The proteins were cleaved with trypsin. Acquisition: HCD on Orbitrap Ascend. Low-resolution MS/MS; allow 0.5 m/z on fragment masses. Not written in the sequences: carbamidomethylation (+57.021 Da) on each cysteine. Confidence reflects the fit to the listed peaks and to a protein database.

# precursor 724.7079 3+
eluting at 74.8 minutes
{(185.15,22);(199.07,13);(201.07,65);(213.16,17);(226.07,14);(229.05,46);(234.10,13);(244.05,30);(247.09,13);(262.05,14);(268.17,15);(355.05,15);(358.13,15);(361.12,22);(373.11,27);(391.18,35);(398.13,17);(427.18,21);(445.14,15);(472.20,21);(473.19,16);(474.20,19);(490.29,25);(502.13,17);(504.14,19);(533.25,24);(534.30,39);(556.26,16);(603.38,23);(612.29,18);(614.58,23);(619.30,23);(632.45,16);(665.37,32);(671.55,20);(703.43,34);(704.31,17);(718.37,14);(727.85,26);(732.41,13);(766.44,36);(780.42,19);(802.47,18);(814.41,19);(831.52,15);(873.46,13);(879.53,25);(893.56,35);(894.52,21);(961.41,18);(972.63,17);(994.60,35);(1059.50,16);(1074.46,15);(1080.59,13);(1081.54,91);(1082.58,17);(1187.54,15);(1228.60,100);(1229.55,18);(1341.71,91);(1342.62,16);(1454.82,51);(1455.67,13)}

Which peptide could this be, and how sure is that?
VEENFVILFSDLTMHELK[+8.0142]
Reliability: very high, 99%

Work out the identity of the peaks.
m/z 268.17: y2 +LK[+8.0142]
m/z 534.30: y4 +HE
m/z 665.37: y5 +M
m/z 766.44: y6 +T
m/z 879.53: y7 +L
m/z 994.60: y8 +D
m/z 1081.54: y9 +S
m/z 1228.60: y10 +F
m/z 1341.71: y11 +L
m/z 671.55: y11++
m/z 1454.82: y12 +I
m/z 727.85: y12++
m/z 972.63: y16++
m/z 229.05: b2 +VE
m/z 358.13: b3 +E
m/z 472.20: b4 +N
m/z 619.30: b5 +F
m/z 718.37: b6 +V
m/z 831.52: b7 +I
m/z 814.41: b7-NH3
m/z 201.07: a2
m/z 1082.58: y9 isotope
m/z 1229.55: y10 isotope
m/z 1342.62: y11 isotope
m/z 1455.67: y12 isotope

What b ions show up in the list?
b2, b3, b4, b5, b6 and b7.

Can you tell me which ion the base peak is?
Identity of m/z 1228.60: y10 - the last 10 residues (FSDLTMHELK), charge 1+.

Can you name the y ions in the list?
y2, y4, y5, y6, y7, y8, y9, y10, y11, y12 and y16.